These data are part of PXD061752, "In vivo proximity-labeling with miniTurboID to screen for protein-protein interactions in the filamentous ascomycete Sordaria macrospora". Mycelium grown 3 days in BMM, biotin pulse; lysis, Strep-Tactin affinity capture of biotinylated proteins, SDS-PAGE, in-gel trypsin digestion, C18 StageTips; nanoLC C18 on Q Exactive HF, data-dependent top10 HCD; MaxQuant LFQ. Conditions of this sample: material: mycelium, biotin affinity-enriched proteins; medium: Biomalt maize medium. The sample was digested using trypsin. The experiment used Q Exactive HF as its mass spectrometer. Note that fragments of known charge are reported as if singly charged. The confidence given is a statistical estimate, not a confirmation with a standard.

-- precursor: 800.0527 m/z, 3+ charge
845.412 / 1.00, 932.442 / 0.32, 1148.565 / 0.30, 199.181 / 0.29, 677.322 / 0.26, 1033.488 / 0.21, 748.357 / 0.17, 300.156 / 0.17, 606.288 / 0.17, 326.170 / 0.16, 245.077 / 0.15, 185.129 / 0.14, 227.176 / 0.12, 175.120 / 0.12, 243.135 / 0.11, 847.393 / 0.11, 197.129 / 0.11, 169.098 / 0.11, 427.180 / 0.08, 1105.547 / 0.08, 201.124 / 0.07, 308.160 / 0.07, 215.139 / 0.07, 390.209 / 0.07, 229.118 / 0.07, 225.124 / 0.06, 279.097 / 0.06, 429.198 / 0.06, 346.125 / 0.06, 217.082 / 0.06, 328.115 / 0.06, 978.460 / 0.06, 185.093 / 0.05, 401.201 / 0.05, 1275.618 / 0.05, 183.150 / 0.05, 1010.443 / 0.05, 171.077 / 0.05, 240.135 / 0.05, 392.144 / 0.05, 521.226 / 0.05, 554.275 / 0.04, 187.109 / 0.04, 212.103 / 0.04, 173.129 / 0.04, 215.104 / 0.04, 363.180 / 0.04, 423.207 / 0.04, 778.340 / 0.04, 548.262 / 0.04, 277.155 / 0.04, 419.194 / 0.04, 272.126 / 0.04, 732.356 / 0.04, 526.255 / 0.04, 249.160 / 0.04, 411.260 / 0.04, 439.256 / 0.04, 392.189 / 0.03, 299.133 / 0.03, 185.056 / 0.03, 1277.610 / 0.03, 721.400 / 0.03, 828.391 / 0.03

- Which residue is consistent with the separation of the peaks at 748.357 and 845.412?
  Difference 97.055, in line with proline (P) (residue mass 97.053).

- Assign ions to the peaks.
  169.098: internal PA, 175.120: y(1), 185.093: internal SP, 185.129: b(2), 187.109: internal VD-CO, 197.129: internal LT-H2O, 201.124: internal LD-CO, 215.104: internal VD, 215.139: internal LT, 217.082: internal SE, 225.124: internal IE-H2O, 229.118: internal LD, 240.135: internal PAA, 243.135: internal IE, 245.077: internal DE, 249.160: internal YI-CO, 272.126: internal GVD, 277.155: internal YI, 279.097: internal DY, 300.156: b(3), 390.209: y(3), 392.144: internal DEF, 401.201: a(4), 419.194: internal FGVD, 423.207: y(8)^2, 429.198: b(4), 521.226: internal DYIE, 606.288: y(5), 677.322: y(6), 732.356: b(7), 748.357: y(7), 828.391: y(8)-NH3, 845.412: y(8), 847.393: b(8), 932.442: y(9), 1010.443: b(9), 1033.488: y(10), 1275.618: y(12)

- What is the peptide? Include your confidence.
  ALDEFGVDYIELTSPAASEQSR (99%)

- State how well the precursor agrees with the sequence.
  Against the calculated m/z of 800.0518, the error is +1.1 ppm.